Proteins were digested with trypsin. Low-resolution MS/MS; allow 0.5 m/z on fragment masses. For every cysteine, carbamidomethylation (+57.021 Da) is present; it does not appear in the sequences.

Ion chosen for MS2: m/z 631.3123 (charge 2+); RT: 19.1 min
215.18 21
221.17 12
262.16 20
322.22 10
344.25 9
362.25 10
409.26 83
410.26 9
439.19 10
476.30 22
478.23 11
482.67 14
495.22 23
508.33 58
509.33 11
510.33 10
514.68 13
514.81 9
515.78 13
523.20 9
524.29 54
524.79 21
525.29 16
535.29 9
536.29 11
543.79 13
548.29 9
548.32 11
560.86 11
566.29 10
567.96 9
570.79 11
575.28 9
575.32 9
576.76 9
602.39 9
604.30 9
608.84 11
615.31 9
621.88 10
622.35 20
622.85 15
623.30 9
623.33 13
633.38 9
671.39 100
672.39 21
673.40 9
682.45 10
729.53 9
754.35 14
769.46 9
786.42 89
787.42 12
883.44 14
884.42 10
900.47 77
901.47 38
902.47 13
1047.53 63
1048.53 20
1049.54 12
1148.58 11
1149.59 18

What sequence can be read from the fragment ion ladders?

The precursor, m/z 631.3123 with charge state 2+, has neutral mass 1260.610 Da.

With water plus a proton (19.018) as the starting point, the y ladder from the C-terminus reads:
y2 322.22: +303.20 = possibly F + R, or M(+15.99) + R
y3 409.26: +87.04 = S
y4 508.33: +99.07 = V
y5 671.39: +163.06 = Y
y6 786.42: +115.03 = D
y7 900.47: +114.05 = N
y8 1047.53: +147.06 = F
y9 1148.58: +101.05 = T
Subtract the last y ion from the whole peptide (MH+): 113.04 = L/I

Series: b; read from: N-terminus; start: a proton (1.007):
b2 215.18: +214.17 = possibly D + V, or L/I + T
b3 362.25: +147.07 = F
b4 476.30: +114.05 = N
b6 754.35: +278.05 = possibly D + Y, or F + M, or M + M(+15.99)

Putting the steps together: LTFNDYVS(303.20 Da). This is not a full sequence. Mass does not tell L from I, so L stands for either.

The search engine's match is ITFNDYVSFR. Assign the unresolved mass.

303.20 Da is FR, whose residues add up to 303.170.
Peptide mass: 1260.614 Da (calculated).

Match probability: 99%
Peak labels:
  215.18 b2
  322.22 y2
  344.25 b3-H2O
  362.25 b3
  409.26 y3
  410.26 y3 isotope
  476.30 b4
  508.33 y4
  509.33 y4 isotope
  524.29 y8^2+
  622.35 precursor-H2O^2+
  671.39 y5
  672.39 y5 isotope
  754.35 b6
  786.42 y6
  787.42 y6 isotope
  883.44 y7-NH3
  884.42 y7-NH3 isotope
  900.47 y7
  901.47 y7 isotope
  1047.53 y8
  1048.53 y8 isotope
  1148.58 y9